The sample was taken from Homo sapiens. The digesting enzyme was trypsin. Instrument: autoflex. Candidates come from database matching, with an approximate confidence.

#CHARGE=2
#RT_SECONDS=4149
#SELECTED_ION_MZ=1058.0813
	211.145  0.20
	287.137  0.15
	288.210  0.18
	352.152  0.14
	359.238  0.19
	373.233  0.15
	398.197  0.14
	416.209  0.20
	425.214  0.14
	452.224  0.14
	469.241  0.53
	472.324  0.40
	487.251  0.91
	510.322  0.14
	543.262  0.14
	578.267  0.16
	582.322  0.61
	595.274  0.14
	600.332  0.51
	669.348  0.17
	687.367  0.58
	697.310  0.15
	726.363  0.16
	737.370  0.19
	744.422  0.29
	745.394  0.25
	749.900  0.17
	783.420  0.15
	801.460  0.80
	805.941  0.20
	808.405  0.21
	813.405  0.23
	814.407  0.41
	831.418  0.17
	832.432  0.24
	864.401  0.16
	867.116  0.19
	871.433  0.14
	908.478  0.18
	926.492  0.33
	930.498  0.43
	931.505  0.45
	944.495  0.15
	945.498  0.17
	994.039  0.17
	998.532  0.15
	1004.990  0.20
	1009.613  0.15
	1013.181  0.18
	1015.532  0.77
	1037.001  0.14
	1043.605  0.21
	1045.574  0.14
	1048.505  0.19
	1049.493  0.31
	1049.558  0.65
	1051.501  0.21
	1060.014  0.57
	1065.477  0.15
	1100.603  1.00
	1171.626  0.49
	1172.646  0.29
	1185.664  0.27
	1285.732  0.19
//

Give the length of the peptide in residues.
Length: 23 residues.

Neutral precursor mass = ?
2114.148 Da, from (m/z − 1.00728) × 2.

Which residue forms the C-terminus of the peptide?
The residue is arginine (R).

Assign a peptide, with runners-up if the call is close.
AGSATVLSGSIAGLEGGSQLALR [confident, 99%]

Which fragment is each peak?
287.137  b4
359.238  y3
469.241  b6-H2O
472.324  y4
487.251  b6
582.322  b7-H2O
600.332  b7
669.348  b8-H2O
687.367  b8
744.422  y7
749.900  y16-NH3++
801.460  y8
805.941  y17-H2O++
813.405  b10-H2O
831.418  b10
926.492  b11-H2O
930.498  y9
931.505  y9 isotope
944.495  b11
945.498  b11 isotope
994.039  y21++
1015.532  b12
1049.558  prec-NH3++
1100.603  y11
1171.626  y12
1185.664  b14

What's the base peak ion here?
The annotation at m/z 1100.603 is y11, which stands for the last 11 residues (GLEGGSQLALR), charge 1+.